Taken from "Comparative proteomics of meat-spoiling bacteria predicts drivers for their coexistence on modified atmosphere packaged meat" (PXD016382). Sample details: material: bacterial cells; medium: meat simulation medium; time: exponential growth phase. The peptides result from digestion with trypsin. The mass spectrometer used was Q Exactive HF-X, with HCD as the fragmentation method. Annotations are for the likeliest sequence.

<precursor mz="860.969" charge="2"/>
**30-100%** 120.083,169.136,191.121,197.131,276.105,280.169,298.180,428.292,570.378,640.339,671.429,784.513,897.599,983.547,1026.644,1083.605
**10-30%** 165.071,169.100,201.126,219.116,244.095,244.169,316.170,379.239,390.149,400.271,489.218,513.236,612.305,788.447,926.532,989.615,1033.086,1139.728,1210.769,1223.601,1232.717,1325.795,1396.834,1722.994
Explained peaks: 428.29 -> y4; 989.62 -> y9; 1232.72 -> y11 +GW; 276.11 -> b2 +M[Oxidation]Q; 390.15 -> b3 +N; 489.22 -> b4 +V
Call: M[Oxidation]QNVGWAYTLIPAIK
Confidence in the match: good, 90%
Mods: oxidation on M1 | Chemical formula: C80H125N19O21S | Calculated monoisotopic mass: 1719.9018 Da | Matched intensity: 17% | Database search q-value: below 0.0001 | Measured neutral mass: 1719.923 Da | Residues whose order the peaks leave open: M1-Q2, G5-W6, A7-I11, P12-K15